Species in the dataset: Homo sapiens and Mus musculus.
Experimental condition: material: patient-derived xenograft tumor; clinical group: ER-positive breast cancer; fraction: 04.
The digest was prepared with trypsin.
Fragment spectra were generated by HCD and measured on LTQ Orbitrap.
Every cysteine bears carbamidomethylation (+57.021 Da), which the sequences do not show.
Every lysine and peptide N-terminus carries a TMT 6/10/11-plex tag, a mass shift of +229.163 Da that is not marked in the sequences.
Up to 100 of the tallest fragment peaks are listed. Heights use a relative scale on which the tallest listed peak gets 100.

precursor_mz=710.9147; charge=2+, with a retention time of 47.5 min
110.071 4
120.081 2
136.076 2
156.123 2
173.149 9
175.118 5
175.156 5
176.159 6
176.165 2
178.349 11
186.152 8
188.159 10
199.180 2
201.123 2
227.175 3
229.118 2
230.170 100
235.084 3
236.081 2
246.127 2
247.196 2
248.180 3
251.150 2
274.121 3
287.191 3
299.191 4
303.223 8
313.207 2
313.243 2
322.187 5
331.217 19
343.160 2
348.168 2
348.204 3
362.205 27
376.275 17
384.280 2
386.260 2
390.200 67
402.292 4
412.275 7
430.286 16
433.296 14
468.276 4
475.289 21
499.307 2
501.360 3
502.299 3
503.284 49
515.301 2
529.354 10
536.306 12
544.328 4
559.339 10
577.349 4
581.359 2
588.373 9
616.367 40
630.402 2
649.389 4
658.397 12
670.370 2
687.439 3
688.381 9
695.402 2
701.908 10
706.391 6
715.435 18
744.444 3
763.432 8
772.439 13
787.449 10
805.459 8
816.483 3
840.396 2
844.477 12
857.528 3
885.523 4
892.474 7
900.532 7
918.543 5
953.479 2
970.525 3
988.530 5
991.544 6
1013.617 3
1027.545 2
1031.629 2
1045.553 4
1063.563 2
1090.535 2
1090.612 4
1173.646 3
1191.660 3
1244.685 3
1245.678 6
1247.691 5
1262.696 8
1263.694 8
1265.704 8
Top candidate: TVVENICK
Confidence: 99%
Mods: only the fixed ones
Calculated mass: 1419.8161 Da
Matched intensity: 35%
Order taken from the database: none
Identified fragments: y1 376.275 | y2 536.306 | y3 649.389 | y4 763.432 | y5 892.474 | y6 991.544 | y7 1090.612 | b1 331.217 | b2 430.286 | b3 529.354 | b4 658.397 | b5 772.439 | b6 885.523 | b7 1045.553 | b2-H2O 412.275 | b7-H2O 1027.545 | a1 303.223 | a2 402.292 | a3 501.360 | a4 630.402 | a5 744.444 | a6 857.528 | precursor-H2O(2+) 701.908 | VEN internal 343.160 | intact tag 230.170